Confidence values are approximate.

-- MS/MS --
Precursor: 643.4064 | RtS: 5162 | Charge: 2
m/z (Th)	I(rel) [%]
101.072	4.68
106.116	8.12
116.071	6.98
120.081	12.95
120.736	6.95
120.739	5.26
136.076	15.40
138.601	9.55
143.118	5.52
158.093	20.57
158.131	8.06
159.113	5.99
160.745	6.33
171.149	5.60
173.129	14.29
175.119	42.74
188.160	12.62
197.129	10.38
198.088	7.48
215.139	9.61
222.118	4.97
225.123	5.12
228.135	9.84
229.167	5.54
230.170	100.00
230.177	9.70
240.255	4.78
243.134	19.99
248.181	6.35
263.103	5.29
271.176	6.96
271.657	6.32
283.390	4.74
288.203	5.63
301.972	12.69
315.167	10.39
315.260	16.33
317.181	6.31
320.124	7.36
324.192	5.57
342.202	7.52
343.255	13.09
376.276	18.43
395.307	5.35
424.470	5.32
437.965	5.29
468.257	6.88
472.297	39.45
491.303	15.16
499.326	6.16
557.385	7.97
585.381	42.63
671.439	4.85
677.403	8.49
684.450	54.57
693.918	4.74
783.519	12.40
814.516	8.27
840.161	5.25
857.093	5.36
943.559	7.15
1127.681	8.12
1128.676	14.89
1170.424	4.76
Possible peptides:
  [TMT6plex]-IELVVQSLR (0.99)
Modifications: a TMT 6/10/11-plex tag on the N-terminus
Molecular formula: C55[13C]4H105N14[15N]O16
Precursor error: +1.1 ppm
Share of listed intensity explained: 52%
Backbone bonds with an ion: 7 of 8
Protein match: HEAT repeat-containing protein 1 homolog (Heatr1, Q9VM75)
Precursor neutral mass: 1284.798 Da
Order not shown by the fragments: Q6-S7
Ions assigned: {"101.07": "imm Q", "158.09": "y1-NH3", "175.12": "y1", "230.17": "whole tag", "271.18": "y2-NH3", "288.20": "y2", "315.17": "internal VQS", "315.26": "a1", "324.19": "internal ELV-H2O", "342.20": "internal ELV", "343.26": "b1", "472.30": "b2", "557.39": "a3", "585.38": "b3", "684.45": "b4", "783.52": "b5", "814.52": "y7", "943.56": "y8"}

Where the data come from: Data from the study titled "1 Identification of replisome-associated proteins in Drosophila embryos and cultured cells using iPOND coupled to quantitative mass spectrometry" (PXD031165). The specimen is from Drosophila melanogaster. The peptides come from proteins digested with trypsin. Fragment ions were generated by HCD.